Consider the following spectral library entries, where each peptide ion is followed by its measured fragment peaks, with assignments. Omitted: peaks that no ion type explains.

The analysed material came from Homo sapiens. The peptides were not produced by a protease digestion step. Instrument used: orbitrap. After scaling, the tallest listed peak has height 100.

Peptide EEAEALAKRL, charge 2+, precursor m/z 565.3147
84.045   2 [imm. E-H2O]
84.082   7 [imm. K-NH3]
86.097   18 [imm. L/I]
102.056   9 [a1]
231.099   9 [a2]
241.083   3 [b2-H2O]
259.093   3 [b2]
272.125   3 [internal-AEA]
288.204   3 [y2]
312.120   4 [b3-H2O]
436.275   3 [y8++]
487.337   11 [y4]
499.769   4 [b9++]
600.420   6 [y5]
671.460   20 [y6]
800.505   6 [y7]
871.539   11 [y8]
1129.632   100 [precursor]
P(correct): 99%